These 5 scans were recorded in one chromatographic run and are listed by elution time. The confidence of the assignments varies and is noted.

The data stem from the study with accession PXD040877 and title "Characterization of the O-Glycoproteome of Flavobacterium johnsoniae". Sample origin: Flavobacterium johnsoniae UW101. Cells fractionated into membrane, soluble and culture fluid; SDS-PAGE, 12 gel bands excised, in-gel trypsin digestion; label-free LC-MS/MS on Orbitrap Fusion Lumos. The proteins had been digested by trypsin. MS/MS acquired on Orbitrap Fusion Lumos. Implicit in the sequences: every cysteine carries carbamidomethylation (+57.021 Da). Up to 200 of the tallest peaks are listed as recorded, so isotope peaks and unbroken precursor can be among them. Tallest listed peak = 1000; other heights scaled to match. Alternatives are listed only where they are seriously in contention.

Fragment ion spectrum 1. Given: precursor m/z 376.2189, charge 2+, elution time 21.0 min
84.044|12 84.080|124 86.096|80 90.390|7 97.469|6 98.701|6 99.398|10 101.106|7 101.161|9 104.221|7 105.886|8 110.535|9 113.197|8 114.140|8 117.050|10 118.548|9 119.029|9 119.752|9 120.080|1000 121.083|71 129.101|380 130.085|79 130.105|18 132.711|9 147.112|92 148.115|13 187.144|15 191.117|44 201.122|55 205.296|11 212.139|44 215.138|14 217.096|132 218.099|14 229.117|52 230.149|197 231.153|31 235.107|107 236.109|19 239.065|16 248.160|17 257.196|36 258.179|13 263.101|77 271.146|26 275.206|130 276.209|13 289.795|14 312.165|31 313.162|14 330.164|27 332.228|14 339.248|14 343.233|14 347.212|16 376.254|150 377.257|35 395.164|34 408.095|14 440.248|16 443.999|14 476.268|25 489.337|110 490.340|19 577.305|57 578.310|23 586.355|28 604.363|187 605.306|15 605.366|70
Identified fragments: y1 +K at 147.11; y2 +T at 248.16; y6 at 604.36; b2 +FS at 235.11; y1-H2O at 129.10; y1-NH3 at 130.09; y2-H2O at 230.15; y4-NH3(2+) at 201.12; y6-H2O at 586.36; b2-H2O at 217.10; immonium K-NH3 at 84.08; immonium K at 101.11; immonium F at 120.08; immonium F isotope at 121.08; y1-H2O isotope at 130.11; y1 isotope at 148.12; b2-H2O isotope at 218.10; y2-H2O isotope at 231.15; b2 isotope at 236.11; y6 isotope at 605.37
Assignment: FSVVATK
Reliability: possible, 50%
Could also be: something unlisted [possible, 50%]

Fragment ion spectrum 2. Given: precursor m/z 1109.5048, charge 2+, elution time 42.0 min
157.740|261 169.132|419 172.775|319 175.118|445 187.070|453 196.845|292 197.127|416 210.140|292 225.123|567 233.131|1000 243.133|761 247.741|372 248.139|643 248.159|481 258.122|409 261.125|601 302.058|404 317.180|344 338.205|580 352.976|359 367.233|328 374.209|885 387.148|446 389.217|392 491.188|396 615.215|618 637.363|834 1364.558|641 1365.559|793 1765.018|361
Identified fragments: none made
Assignment: unidentified

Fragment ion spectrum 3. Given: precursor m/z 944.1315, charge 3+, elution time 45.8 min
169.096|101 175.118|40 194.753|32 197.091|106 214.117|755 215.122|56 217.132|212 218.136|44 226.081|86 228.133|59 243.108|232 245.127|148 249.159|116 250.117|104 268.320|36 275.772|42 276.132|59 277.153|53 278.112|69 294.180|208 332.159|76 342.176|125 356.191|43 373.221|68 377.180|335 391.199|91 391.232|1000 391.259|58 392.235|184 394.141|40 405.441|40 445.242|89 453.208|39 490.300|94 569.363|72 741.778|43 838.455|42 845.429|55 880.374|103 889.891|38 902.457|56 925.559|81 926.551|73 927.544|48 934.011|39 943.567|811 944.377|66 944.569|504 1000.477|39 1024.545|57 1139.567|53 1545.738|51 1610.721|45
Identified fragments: y2 +FK at 294.18; y3 +P at 391.23; y4 +V at 490.30; y17(2+) at 1000.48; b2 +VN at 214.12; b3 +Y at 377.18; y2-NH3 at 277.15; y3-H2O at 373.22; b2-NH3 at 197.09; internal PF-CO at 217.13; internal IN at 228.13; internal NQ at 243.11; internal PF at 245.13; internal NY-CO at 250.12; internal GAF at 276.13; internal NY at 278.11; internal NQV at 342.18; internal INQ at 356.19; internal NYI at 391.20; internal FMD at 394.14; b2 isotope at 215.12; internal PF-CO isotope at 218.14; y3 isotope at 392.24
Assignment: VNYINQVGAFMDWGM(ox)EKDILVPFK
Reliability: possible, 50%
Could also be: VNYINQVGAFM(ox)DWGMEKDILVPFK [possible, 40%]
From protein: S1 motif domain-containing protein (Fjoh_2783, A5FG69)
Location: 83-106

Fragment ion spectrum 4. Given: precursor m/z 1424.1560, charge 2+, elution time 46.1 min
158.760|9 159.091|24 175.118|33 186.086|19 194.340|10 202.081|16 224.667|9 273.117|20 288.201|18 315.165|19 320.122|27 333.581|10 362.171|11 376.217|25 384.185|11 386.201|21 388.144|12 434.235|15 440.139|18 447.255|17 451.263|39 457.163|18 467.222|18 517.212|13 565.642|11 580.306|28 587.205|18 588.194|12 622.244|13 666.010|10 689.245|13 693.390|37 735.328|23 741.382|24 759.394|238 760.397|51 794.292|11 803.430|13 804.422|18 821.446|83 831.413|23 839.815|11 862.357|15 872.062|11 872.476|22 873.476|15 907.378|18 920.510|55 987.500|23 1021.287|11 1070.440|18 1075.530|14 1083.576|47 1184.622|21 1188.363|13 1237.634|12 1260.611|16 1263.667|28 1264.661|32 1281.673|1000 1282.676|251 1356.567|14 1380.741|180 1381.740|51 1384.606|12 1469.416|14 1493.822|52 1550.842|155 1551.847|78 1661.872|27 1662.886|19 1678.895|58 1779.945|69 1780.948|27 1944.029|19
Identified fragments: y3 +TQK at 376.22; y4 +A at 447.26; y8 at 759.39; y9 +I at 872.48; y10 +D at 987.50; y12 +WS at 1260.61; y20(2+) at 1075.53; y8-H2O at 741.38; b5-H2O at 517.21; b12-NH3 at 1384.61; immonium W at 159.09; y8 isotope at 760.40; y9 isotope at 873.48
Assignment: GFWSGYYLGQELGEWSDIPGSAATQK
Reliability: probable, 90%
Monoisotopic mass: 2846.3188 Da
Precursor mass error: -7.5 ppm
Backbone bonds with an ion: 7 of 25
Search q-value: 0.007
From protein: Predicted collagenase (Porphyromonas type) MEROPS family U32 (Fjoh_0903, A5FLH8)
Location: 303-328
Order taken from the database: G1-Y6, Y7-E14, W15-S16, P19-A22, T24-K26

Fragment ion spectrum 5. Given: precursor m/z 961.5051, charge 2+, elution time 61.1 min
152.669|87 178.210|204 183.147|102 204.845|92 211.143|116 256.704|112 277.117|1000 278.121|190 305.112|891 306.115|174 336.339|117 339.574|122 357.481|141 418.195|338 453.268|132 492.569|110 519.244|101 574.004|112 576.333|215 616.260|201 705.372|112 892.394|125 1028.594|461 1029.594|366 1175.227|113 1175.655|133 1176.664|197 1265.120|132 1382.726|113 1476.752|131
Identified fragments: none made
Assignment: unknown